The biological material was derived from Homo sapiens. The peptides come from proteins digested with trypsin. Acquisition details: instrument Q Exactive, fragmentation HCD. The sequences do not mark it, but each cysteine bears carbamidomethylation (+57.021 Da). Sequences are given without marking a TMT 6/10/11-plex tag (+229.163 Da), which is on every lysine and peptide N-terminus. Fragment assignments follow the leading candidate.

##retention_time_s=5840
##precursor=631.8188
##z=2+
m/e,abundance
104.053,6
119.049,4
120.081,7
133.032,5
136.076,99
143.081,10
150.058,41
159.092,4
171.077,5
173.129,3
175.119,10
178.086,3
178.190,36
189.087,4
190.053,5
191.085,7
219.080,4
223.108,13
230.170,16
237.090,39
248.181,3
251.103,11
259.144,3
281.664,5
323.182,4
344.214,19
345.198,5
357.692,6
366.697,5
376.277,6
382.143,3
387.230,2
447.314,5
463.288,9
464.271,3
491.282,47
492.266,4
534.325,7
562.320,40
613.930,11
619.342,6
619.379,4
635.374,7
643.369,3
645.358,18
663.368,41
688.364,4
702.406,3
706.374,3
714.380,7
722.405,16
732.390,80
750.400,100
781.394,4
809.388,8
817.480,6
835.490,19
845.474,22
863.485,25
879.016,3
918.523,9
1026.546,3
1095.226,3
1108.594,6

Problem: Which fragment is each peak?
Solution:
150.06	y1 +M
237.09	y2 +S
344.21	b1 +N
491.28	b2 +F
562.32	b3 +A
663.37	b4 +T
750.40	b5 +S
863.49	b6 +L
1026.55	b7 +Y
219.08	y2-H2O
382.14	y3-H2O
645.36	b4-H2O
732.39	b5-H2O
845.47	b6-H2O
463.29	a2
534.33	a3
635.37	a4
722.41	a5
835.49	a6
171.08	int TS-H2O
189.09	int TS
223.11	int YS-CO
251.10	int YS
104.05	immonium M
120.08	immonium F
136.08	immonium Y
230.17	tag ion

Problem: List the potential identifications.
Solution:
* NFATSLYSM	confident, 99%